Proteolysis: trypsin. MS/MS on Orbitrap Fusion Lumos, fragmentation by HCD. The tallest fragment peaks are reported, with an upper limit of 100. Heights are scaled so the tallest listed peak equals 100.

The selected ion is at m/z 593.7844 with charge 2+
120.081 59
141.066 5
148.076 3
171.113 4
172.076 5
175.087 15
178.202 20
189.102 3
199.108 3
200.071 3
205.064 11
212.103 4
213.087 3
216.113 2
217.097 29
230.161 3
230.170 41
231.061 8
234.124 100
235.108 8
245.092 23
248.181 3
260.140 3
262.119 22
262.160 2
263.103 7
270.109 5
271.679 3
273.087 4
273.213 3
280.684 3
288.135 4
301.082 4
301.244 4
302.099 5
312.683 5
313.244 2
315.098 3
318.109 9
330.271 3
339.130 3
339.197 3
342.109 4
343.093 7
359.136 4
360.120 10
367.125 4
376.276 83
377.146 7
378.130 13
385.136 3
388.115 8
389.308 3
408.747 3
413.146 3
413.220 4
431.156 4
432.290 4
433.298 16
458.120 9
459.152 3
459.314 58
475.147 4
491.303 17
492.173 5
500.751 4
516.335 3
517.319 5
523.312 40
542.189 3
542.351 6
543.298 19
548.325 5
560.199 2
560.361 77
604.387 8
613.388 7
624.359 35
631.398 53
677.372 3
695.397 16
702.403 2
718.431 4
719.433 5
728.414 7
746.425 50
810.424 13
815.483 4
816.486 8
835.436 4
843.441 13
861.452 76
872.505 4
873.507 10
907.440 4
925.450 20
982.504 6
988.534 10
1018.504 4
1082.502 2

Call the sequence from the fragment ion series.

The precursor appears at m/z 593.7844 with charge 2+; its neutral mass is 1185.554 Da.

The y ions, taken from the C-terminus, build up from water plus a proton (19.018):
y1 376.276: +357.258 = K(+229.16)
y2 523.312: +147.036 = M(+15.99)
y3 624.359: +101.047 = T
y4 695.397: +71.038 = A
y5 810.424: +115.027 = D
y6 925.450: +115.026 = D
Beyond the last y ion, up to the whole peptide (MH+): 261.11 = maybe F + N; order not shown

We read the b series from the N-terminus, starting from a proton (1.007):
b2 262.119: +261.112 = maybe F + N; order not shown
b3 377.146: +115.027 = D
b4 492.173: +115.027 = D

These singly charged ions give only part of the sequence: (261.112 Da)DDATM[+15.9949]K[+229.1629].

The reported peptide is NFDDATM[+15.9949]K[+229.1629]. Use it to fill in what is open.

The gap of 261.112 is NF, calculated 261.111.
Its calculated mass is 1185.554 Da, and the precursor gives 1185.554.

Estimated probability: 99%
Peaks accounted for: a2 234.12, y1 376.28, y3-CH4SO 560.36, y6-CH4SO 861.45, imm(F) 120.08, y2-CH4SO 459.31, y4-CH4SO 631.40, y5-CH4SO 746.43, cleaved tag 230.17, y2 523.31, y3 624.36, b2-NH3 245.09, b2 262.12, y6 925.45, y4 695.40, y5 810.42, internal-FDD 378.13, b3-NH3 360.12, b3 377.15, internal-DDA 302.10, b4 492.17, b3-H2O 359.14, b4-NH3 475.15, y6-H2O 907.44, y4-H2O++ 339.20